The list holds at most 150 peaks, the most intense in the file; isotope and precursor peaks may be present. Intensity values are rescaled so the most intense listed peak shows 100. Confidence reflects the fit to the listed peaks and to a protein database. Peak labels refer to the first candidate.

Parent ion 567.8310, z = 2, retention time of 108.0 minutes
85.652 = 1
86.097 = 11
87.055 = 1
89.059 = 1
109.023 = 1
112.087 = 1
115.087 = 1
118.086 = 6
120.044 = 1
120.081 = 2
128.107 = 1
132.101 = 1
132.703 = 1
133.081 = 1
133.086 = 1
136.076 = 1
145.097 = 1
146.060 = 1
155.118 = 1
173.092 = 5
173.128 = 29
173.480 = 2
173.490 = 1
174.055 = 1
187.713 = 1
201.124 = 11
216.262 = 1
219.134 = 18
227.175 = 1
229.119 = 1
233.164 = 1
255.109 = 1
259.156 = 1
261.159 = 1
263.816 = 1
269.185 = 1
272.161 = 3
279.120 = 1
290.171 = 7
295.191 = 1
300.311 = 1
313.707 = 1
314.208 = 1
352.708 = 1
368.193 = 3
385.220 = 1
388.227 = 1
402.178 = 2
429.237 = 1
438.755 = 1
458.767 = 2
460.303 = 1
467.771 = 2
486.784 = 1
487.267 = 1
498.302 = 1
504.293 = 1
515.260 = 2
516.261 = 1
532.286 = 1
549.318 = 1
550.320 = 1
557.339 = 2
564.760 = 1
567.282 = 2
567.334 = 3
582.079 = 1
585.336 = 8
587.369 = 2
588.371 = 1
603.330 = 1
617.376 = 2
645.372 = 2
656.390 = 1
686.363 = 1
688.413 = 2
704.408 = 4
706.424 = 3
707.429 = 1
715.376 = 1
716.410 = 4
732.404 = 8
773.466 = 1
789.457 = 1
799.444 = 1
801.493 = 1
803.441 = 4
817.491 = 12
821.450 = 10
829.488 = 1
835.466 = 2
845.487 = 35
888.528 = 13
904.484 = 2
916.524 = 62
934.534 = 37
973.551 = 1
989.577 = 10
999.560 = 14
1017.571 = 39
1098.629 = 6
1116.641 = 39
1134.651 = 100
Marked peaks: 118.086 y1 | 219.134 y2 | 290.171 y3 | 706.424 y6 | 821.450 y7 | 934.534 y8 | 467.771 y8++ | 201.124 b2 | 314.208 b3 | 429.237 b4 | 585.336 b5 | 732.404 b6 | 845.487 b7 | 916.524 b8 | 458.767 b8++ | 1017.571 b9 | 272.161 y3-H2O | 688.413 y6-H2O | 803.441 y7-H2O | 715.376 b6-NH3 | 999.560 b9-H2O | 173.128 a2 | 557.339 a5 | 704.408 a6 | 817.491 a7 | 888.528 a8 | 989.577 a9 | 1134.651 p | 145.097 int AT-CO | 173.092 int AT | 227.175 int LL | 229.119 int LD | 233.164 int FL-CO | 261.159 int FL | 385.220 int LDR | 498.302 int LLDR | 532.286 int LDRF | 86.097 imm(L/I) | 112.087 imm(R-NH3) | 120.081 imm(F) | 707.429 y6 M+1
Match: SLLDRFLATV
Probability: 99%
Modified residues: none; Theoretical neutral mass: 1133.6445 Da; Share of listed intensity explained: 82%; Backbone bonds with an ion: 8 of 9; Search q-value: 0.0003; Protein match: Cyclin-I (CCNI, Q14094); Location: 71-80; Protein's organism: Homo sapiens

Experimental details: Sample: Homo sapiens. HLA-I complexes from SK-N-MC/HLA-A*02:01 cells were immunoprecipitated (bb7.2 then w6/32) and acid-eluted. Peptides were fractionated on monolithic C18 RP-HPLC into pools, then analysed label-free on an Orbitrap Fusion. The sample: run type: fraction series; strain: SK-N-MC expressing HLA-A*02:01; material: cells; health: Ewing sarcoma; treatment: untreated; extract: HLA class I peptides (bb7.2 immunoprecipitation); fraction: 1. Note that the peptides were measured with no protease digestion. Which instrument? Orbitrap Fusion.